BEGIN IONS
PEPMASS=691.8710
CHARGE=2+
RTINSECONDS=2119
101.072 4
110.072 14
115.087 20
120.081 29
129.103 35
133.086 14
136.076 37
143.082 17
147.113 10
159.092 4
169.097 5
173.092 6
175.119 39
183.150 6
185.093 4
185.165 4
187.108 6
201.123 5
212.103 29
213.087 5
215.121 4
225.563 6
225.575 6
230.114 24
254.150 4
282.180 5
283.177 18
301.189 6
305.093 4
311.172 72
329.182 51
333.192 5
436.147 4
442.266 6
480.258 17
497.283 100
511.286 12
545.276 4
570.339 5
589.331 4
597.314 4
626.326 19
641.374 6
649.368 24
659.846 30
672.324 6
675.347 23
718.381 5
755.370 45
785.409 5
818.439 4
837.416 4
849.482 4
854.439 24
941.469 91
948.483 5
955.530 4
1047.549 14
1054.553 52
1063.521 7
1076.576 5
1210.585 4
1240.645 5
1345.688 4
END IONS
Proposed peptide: (+43.01)-VSVISVEEPPQR
Assignment confidence: strong, 90%
PTMs: carbamylation on the N-terminus; Formula: C59H99N17O21; Explained intensity: 62%; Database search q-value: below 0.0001; Neutral mass: 1381.727 Da; Residues whose order the peaks leave open: P9-Q11
Fragment annotation: y4 = 497.28 | y8 = 941.47 | b3-H2O = 311.17 | y9 = 1054.55 | b3 = 329.18 | y6 = 755.37 | y1 = 175.12 | b2-H2O = 212.10 | y7 = 854.44 | b2 = 230.11 | a1 = 115.09 | y5 = 626.33 | y4-NH3 = 480.26 | b1 = 143.08 | b5-H2O = 511.29 | internal-SV = 187.11 | b4 = 442.27 | a3 = 301.19 | internal-SV-H2O = 169.10 | internal-IS = 201.12 | y11 = 1240.65 | imm(Q) = 101.07 | y7-NH3 = 837.42

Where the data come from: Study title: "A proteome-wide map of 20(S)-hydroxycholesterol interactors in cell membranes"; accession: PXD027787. The specimen is from Mus musculus. Sample details: strain: NIH3T3; material: cell lysate; extract: biotinylated 20(S)-hydroxycholesterol probe pulldown. The peptides result from digestion with trypsin. Fragmentation = HCD.